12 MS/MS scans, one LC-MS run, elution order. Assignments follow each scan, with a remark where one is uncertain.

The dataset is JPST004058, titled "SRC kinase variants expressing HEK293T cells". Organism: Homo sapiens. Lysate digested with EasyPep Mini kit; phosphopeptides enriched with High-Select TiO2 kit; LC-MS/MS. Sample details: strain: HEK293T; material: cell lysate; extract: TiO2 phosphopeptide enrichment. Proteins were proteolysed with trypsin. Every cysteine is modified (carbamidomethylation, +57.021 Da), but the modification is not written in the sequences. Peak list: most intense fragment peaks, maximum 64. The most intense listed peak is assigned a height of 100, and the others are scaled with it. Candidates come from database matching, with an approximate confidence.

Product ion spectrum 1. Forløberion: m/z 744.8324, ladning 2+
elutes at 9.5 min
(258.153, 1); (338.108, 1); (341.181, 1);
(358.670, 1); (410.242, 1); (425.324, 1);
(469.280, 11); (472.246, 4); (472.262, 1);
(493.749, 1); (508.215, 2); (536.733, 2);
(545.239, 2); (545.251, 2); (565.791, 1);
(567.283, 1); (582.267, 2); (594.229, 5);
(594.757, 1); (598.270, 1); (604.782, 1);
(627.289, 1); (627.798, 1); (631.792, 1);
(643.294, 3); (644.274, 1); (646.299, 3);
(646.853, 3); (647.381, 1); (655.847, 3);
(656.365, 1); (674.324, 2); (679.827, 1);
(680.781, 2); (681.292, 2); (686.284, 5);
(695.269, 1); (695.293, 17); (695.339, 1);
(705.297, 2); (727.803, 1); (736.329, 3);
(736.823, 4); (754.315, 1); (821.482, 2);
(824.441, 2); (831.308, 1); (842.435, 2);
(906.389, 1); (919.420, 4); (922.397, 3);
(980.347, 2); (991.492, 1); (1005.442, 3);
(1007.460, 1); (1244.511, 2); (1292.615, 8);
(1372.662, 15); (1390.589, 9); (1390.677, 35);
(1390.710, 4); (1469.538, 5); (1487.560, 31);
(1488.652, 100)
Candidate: KEKT[Phospho]PATT[Phospho]PEAR - likely, 70%; KEKT[Phospho]PAT[Phospho]TPEAR - unlikely, 20%
Precursor neutral mass: 1487.650 Da
Identified fragments for the leading candidate: b_4-H3PO4 at 469.280 | y_4 at 472.246 | y_11-H3PO4++ at 631.792 | b_5-H2O at 646.299 | y_11++ at 680.781 | parent-NH3++ at 736.329 | y_6 at 754.315 | y_8-H3PO4 at 824.441 | b_8-H3PO4 at 919.420 | y_8 at 922.397 | y_9-H3PO4 at 1005.442 | parent at 1488.652

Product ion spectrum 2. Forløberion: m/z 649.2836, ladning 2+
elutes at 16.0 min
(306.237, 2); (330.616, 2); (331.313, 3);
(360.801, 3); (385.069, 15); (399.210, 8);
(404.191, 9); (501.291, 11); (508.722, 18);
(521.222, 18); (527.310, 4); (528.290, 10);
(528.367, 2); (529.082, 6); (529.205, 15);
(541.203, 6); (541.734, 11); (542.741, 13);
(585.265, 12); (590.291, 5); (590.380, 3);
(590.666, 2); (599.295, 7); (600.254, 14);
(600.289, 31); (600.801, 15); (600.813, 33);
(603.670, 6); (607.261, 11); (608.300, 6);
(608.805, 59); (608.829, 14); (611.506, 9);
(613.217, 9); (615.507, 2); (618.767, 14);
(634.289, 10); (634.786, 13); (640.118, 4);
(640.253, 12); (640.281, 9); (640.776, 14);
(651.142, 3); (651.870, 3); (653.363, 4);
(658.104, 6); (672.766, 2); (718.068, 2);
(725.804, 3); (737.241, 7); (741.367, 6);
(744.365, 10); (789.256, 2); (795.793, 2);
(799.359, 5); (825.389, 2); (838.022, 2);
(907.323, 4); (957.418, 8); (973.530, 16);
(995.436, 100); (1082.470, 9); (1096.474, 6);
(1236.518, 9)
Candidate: GASSPY[Phospho]GAPGTPR - unlikely, 35%; GASSPYGAPGT[Phospho]PR - unlikely, 20%; none of these - possible, 45%
Precursor neutral mass: 1296.553 Da
Identified fragments for the leading candidate: y_10++ at 541.734 | parent-H3PO4++ at 600.289 | parent-H2O++ at 640.281 | parent-NH3++ at 640.776 | b_10-H2O at 907.323 | y_9 at 995.436 | y_10 at 1082.470

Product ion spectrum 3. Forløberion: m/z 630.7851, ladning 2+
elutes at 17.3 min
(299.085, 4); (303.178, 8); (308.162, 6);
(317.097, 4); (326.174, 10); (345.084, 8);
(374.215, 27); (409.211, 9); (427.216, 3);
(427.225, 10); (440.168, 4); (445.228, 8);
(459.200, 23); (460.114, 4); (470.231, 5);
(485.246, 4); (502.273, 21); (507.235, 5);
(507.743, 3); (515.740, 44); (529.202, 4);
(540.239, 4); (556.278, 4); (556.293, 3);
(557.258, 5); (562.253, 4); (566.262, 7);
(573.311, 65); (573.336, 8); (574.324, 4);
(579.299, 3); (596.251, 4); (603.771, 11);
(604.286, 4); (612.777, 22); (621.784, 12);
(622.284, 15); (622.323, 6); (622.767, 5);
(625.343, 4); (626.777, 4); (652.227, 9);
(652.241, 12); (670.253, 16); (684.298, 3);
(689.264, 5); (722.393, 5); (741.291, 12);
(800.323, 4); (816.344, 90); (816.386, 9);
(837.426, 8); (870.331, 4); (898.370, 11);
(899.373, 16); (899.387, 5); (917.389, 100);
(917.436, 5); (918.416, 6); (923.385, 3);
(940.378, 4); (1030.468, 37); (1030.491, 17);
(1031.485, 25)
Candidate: ETLTY[Phospho]AQAQR - confident, 99%
Chemical formula: C50H82N15O21P
Precursor mass error: +0.7 ppm
Precursor neutral mass: 1259.556 Da
Identified fragments: y_2 at 303.178 | b_3-H2O at 326.174 | int TY[Phospho] at 345.084 | y_3 at 374.215 | b_4-H2O at 427.216 | b_4 at 445.228 | y_7++ at 459.200 | y_4-NH3 at 485.246 | y_4 at 502.273 | y_8++ at 515.740 | y_9-H2O++ at 557.258 | y_9++ at 566.262 | y_5 at 573.311 | parent-H2O++ at 621.784 | parent-H2O++ 13C at 622.284 | b_5-H2O at 670.253 | b_6-H2O at 741.291 | y_6 at 816.344 | b_7-NH3 at 870.331 | y_7-H2O at 899.373 | y_7 at 917.389 | b_8-H2O at 940.378 | y_8 at 1030.468

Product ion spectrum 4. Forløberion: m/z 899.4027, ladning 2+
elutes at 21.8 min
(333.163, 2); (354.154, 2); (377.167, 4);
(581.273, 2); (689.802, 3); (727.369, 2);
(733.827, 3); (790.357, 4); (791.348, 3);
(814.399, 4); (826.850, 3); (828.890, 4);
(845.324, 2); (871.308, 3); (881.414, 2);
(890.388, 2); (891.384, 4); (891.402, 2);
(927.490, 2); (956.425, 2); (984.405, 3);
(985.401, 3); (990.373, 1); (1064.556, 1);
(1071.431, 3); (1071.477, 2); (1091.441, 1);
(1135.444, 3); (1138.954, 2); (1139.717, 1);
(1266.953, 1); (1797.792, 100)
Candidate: AFNSY[Phospho]AHLSHSQDIK - probable, 90%
Chemical formula: C76H113N22O27P
Precursor mass error: +1.4 ppm
Precursor neutral mass: 1796.791 Da
Identified fragments: y_11++ at 689.802 | y_6 at 727.369 | y_13++ at 790.357 | y_7 at 814.399 | b_7 at 871.308 | parent-H2O++ at 890.388 | y_8 at 927.490 | b_8 at 984.405 | b_8 13C at 985.401 | y_9 at 1064.556 | b_9 at 1071.431 | parent at 1797.792

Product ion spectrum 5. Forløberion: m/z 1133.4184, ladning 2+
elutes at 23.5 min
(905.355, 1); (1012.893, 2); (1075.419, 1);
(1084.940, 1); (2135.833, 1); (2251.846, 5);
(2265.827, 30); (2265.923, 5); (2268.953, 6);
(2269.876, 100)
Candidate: SPMAESLDGGCSSSS[Phospho]EDQGER - unlikely, 10%; SPMAESLDGGCSSS[Phospho]SEDQGER - unlikely, 10%; SPMAESLDGGCSS[Phospho]SSEDQGER - unlikely, 10%; S[Phospho]PMAESLDGGCSSSSEDQGER - unlikely, 10%; none of these - possible, 60%
Precursor neutral mass: 2264.822 Da
Identified fragments for the leading candidate: parent at 2265.827

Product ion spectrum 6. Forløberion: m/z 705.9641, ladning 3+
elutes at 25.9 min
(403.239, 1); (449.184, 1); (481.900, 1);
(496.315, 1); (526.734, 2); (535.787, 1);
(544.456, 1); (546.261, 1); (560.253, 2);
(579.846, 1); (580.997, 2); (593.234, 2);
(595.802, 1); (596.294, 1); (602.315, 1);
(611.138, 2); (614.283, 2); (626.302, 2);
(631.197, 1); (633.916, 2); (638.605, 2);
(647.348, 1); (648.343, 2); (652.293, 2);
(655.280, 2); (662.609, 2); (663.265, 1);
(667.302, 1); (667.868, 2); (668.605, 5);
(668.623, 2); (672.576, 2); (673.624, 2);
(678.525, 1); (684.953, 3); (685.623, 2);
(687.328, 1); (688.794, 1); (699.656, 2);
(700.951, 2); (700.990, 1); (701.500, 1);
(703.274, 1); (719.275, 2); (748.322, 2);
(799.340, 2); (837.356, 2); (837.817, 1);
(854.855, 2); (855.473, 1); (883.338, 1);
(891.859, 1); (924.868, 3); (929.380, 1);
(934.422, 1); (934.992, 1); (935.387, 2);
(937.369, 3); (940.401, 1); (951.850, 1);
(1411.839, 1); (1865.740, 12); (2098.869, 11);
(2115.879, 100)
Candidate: IHTGDRPY[Phospho]VCPFDGCNK - probable, 90%
Chemical formula: C87H131N26O30PS2
Precursor mass error: +0.1 ppm
Precursor neutral mass: 2114.870 Da
Identified fragments: b_9++ at 560.253 | y_5 at 593.234 | b_11++ at 688.794 | y_7 at 837.356 | y_15 at 1865.740 | parent at 2115.879

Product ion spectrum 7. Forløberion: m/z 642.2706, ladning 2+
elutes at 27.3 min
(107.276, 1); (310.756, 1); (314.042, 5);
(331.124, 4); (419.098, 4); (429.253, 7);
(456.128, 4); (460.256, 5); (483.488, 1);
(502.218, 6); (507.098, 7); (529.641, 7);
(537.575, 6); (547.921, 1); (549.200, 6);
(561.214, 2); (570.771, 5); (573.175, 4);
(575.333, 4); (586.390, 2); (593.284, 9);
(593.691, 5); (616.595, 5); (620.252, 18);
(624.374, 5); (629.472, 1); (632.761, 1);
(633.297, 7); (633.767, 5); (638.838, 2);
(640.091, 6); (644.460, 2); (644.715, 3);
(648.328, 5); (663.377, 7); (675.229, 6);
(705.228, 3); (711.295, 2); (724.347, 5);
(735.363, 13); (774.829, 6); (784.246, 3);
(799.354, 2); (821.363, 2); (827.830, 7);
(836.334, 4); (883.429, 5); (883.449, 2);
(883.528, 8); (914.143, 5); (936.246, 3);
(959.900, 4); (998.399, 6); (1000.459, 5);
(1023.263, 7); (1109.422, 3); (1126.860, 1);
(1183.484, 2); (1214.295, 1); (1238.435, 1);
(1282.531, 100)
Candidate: TGY[Phospho]FSSTDLGR - likely, 80%; T[Phospho]GYFSSTDLGR - unlikely, 10%
Precursor neutral mass: 1282.527 Da
Identified fragments for the leading candidate: y_4 at 460.256 | parent-H3PO4++ at 593.284 | parent-NH3++ at 633.767 | y_6 at 648.328 | b_6-H2O at 705.228 | y_7 at 735.363 | b_10 at 1109.422

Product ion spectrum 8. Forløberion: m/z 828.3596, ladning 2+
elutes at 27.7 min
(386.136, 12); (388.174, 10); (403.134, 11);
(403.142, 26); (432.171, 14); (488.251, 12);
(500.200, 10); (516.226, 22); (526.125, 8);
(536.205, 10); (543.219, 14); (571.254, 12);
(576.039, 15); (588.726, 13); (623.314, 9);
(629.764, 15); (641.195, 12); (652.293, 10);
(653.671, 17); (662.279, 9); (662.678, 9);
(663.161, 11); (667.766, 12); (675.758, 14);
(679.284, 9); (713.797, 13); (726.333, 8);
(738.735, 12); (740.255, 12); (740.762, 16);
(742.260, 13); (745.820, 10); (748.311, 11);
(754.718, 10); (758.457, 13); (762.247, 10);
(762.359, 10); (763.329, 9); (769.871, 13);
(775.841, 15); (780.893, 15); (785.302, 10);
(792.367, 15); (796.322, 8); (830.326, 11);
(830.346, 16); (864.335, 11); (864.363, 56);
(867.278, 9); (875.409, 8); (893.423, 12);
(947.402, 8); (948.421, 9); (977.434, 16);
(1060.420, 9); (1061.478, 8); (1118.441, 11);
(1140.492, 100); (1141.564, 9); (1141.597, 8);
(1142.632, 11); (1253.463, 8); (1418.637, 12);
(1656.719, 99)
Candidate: CQNIYLTTGY[Phospho]AGSK - likely, 80%; CQNIYLTTGYAGS[Phospho]K - unlikely, 5%; none of these - unlikely, 15%
Precursor neutral mass: 1654.705 Da
Identified fragments for the leading candidate: b_3 at 403.142 | b_4 at 516.226 | b_5 at 679.284 | b_6 at 792.367 | y_8 at 864.363 | b_7-H2O at 875.409 | b_7 at 893.423 | y_9 at 977.434 | y_10 at 1140.492

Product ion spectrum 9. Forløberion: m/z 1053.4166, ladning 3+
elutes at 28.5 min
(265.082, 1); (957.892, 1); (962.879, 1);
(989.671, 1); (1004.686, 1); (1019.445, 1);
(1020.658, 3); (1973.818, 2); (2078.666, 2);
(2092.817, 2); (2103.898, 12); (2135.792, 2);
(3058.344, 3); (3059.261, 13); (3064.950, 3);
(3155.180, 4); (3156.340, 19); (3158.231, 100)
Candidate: LS[Phospho]HEDDHILEDAGSSDISSDAACT[Phospho]NPNK - unlikely, 10%; LS[Phospho]HEDDHILEDAGSSDISS[Phospho]DAACTNPNK - unlikely, 5%; LSHEDDHILEDAGSS[Phospho]DISSDAACT[Phospho]NPNK - unlikely, 5%; LS[Phospho]HEDDHILEDAGSSDIS[Phospho]SDAACTNPNK - unlikely, 5%; none of these - likely, 75%
Precursor neutral mass: 3157.228 Da
Identified fragments for the leading candidate: b_17++ at 957.892 | parent at 3158.231

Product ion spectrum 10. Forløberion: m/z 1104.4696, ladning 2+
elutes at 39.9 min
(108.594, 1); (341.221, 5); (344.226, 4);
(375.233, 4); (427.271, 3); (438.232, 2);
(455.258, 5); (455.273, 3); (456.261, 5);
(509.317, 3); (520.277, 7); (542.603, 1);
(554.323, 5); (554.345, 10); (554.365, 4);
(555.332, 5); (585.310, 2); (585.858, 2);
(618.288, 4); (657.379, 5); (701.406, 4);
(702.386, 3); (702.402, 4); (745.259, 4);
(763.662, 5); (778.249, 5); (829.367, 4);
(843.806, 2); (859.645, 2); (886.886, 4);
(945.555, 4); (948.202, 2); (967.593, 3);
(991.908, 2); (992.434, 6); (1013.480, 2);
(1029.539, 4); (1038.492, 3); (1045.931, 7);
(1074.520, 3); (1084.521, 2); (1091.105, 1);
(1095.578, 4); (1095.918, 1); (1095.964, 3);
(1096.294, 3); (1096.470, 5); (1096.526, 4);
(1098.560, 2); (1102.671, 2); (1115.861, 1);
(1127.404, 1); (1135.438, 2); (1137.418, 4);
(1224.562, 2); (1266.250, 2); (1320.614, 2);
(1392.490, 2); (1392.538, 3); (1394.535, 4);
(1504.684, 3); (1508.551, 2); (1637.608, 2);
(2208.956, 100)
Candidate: VQLNVFDEQGEEDSY[Phospho]DLK - likely, 70%; VQLNVFDEQGEEDS[Phospho]YDLK - unlikely, 20%
Precursor neutral mass: 2206.925 Da
Identified fragments for the leading candidate: b_3 at 341.221 | y_3 at 375.233 | a_4 at 427.271 | b_4-NH3 at 438.232 | b_4 at 455.258 | b_5 at 554.323 | b_6 at 701.406 | y_12-H2O++ at 745.259 | y_17-H2O++ at 1045.931 | parent-NH3++ at 1095.964 | parent-NH3++ 13C at 1096.470 | y_9 at 1135.438 | y_11 at 1392.538 | y_13-NH3 at 1637.608

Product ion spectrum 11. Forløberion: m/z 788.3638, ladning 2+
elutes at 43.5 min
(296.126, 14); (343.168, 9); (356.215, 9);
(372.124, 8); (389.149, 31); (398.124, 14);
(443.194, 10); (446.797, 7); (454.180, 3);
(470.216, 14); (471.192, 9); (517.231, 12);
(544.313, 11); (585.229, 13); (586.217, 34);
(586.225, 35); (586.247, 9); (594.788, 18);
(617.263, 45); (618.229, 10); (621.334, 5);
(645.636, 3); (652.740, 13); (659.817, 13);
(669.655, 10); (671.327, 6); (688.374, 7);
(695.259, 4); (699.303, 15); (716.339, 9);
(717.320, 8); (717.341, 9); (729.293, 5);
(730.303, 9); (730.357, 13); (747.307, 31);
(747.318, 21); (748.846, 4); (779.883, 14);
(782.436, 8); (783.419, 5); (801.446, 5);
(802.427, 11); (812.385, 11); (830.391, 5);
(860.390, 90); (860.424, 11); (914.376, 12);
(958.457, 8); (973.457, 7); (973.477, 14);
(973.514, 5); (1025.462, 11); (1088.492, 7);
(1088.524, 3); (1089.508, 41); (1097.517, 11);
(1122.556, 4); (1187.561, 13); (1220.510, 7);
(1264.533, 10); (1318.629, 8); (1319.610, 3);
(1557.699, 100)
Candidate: QEMVDIIETVY[Phospho]R - confident, 99%
Chemical formula: C65H107N16O25PS
Precursor mass error: +5.0 ppm
Precursor neutral mass: 1574.713 Da
Identified fragments: int IIE at 356.215 | b_3-NH3 at 372.124 | b_3 at 389.149 | b_4-H2O at 470.216 | b_4-NH3 at 471.192 | b_5-H2O at 585.229 | b_5-NH3 at 586.217 | y_10++ at 659.817 | b_6-NH3 at 699.303 | b_6 at 716.339 | y_5-H2O at 729.293 | y_5 at 747.307 | b_7-NH3 at 812.385 | y_6 at 860.390 | b_8 at 958.457 | y_7 at 973.477 | y_8 at 1088.492 | y_9 at 1187.561 | y_10 at 1318.629

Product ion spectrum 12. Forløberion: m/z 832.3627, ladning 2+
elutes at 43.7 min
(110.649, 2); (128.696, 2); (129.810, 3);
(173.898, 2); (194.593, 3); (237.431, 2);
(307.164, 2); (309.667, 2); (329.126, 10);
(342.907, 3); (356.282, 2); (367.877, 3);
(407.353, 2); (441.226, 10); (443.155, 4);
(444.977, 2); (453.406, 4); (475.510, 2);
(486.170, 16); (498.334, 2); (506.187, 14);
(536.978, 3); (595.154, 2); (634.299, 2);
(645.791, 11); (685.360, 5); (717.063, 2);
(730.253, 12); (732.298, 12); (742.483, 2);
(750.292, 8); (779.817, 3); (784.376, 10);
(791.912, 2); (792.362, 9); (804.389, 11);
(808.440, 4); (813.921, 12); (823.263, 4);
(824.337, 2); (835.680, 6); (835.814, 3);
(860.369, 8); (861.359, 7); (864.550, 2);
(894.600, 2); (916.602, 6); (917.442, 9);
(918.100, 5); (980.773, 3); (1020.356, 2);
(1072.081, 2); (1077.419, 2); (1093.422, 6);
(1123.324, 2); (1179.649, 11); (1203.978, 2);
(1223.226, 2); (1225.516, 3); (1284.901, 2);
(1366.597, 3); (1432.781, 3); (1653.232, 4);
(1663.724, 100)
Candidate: LY[Phospho]ENFISEFEHR - probable, 90%
Chemical formula: C73H103N18O25P
Precursor mass error: +1.7 ppm
Precursor neutral mass: 1662.711 Da
Identified fragments: a_2 at 329.126 | y_3 at 441.226 | b_3 at 486.170 | y_10-NH3++ at 645.791 | b_5-NH3 at 730.253 | b_6 at 860.369 | y_7 at 917.442 | parent at 1663.724